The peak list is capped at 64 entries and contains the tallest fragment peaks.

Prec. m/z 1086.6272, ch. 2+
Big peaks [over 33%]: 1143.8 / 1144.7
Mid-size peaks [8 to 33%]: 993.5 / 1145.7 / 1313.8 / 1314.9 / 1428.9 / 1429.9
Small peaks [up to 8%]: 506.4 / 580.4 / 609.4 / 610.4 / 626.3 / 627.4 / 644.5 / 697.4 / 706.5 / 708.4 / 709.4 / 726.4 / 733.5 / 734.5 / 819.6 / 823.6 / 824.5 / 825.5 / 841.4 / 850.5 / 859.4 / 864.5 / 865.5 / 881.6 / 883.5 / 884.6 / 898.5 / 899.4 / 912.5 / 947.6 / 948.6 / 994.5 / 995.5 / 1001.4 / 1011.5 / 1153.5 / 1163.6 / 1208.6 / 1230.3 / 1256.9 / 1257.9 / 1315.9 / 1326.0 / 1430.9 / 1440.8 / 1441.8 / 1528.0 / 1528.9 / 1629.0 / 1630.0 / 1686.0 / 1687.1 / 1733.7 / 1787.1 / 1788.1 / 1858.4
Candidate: QSVATGTVDGIPVQLSLLVFK, probability 90%
Elemental formula: C99H166N24O30
Calculated mass: 2171.2202 Da
Error: +9.1 ppm
Cleavages seen: 12 of 20
Protein: Lipoprotein (Bd3410, Q6MHX4)
Organism: Bdellovibrio bacteriovorus
Neutral mass: 2171.240 Da
Residues whose order the peaks leave open: Q1-A4, P12-V13, S16-L17, L18-K21
Matched peaks: 506.4 y4, 706.5 y6, 726.4 b8-H2O, 819.6 y7, 841.4 b9-H2O, 859.4 b9, 898.5 b10-H2O, 899.4 b10-NH3, 947.6 y8, 1011.5 b11-H2O, 1143.8 y10, 1144.7 y10 isotope, 1256.9 y11, 1313.8 y12, 1314.9 y12 isotope, 1428.9 y13, 1429.9 y13 isotope, 1528.0 y14, 1528.9 y14 isotope, 1629.0 y15, 1630.0 y15 isotope, 1686.0 y16, 1687.1 y16 isotope, 1787.1 y17, 1788.1 y17 isotope

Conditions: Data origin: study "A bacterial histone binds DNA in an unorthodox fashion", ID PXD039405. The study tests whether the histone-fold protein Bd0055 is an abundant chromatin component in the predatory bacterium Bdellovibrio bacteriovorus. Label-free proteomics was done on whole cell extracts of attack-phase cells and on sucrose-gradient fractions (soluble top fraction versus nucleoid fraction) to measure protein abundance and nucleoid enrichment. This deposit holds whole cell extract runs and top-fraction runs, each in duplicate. The digestion used trypsin. The technique used to fragment the peptides was CID. MS2 resolution: low (0.5 m/z tolerance).